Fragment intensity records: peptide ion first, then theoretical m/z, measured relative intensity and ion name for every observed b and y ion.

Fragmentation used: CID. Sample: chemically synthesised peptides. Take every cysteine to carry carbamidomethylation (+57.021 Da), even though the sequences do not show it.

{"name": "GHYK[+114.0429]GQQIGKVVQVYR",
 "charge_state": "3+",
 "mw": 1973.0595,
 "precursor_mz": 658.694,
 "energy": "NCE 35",
 "mass_to_charge": [890.497, 891.541, 687.896, 763.446, 948.562, 808.965, 565.309, 600.289, 664.378, 358.151, 195.088, 474.785, 705.386, 606.318, 513.759, 531.327, 595.356, 785.369, 913.427, 1026.512, 437.251, 769.415, 818.950, 1083.533, 338.182, 457.217, 542.270, 900.481, 1061.647, 393.188, 446.274, 300.648, 329.159, 1374.785],
 "relInt": [1000, 970, 410, 380, 310, 290, 190, 180, 180, 160, 110, 100, 100, 90, 80, 80, 80, 60, 60, 60, 50, 50, 50, 50, 40, 40, 40, 40, 40, 30, 30, 20, 10, 10],
 "annotation": ["y14^2+", "y7", "y12^2+", "y6", "y8", "y13^2+", "y4", "b4", "y5", "b3", "b2", "y8^2+", "b12^2+", "b10^2+", "b8^2+", "y9^2+", "y10^2+", "b6", "b7", "b8", "y3", "b13^2+", "b14^2+", "b9", "y2", "b7^2+", "b9^2+", "b15^2+", "y9", "b6^2+", "y7^2+", "b4^2+", "b5^2+", "y12"]}

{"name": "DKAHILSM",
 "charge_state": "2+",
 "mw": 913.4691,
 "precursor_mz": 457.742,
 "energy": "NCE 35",
 "mass_to_charge": [678.393, 237.090, 383.216, 565.309, 150.058, 765.425, 400.228, 671.354, 452.225, 350.174, 339.700, 226.616, 600.317, 315.166, 244.129, 336.181, 283.158, 463.258],
 "relInt": [1000, 770, 520, 440, 290, 270, 240, 200, 190, 170, 130, 110, 110, 60, 40, 40, 30, 20],
 "annotation": ["b6", "y2", "b7^2+", "b5", "y1", "b7", "y7^2+", "y6", "b4", "y3", "b6^2+", "b4^2+", "y5", "b3", "b2", "y6^2+", "b5^2+", "y4"]}

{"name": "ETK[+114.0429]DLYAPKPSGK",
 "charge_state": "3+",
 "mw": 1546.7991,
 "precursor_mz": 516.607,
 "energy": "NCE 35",
 "mass_to_charge": [473.235, 480.779, 613.367, 307.187, 342.706, 538.293, 424.237, 659.362, 709.886, 684.404, 388.219, 701.346, 847.467],
 "relInt": [1000, 190, 140, 100, 90, 90, 60, 50, 50, 40, 30, 30, 20],
 "annotation": ["b3", "y9^2+", "y6", "y6^2+", "y7^2+", "y10^2+", "y8^2+", "y11^2+", "y12^2+", "y7", "y4", "b5", "y8"]}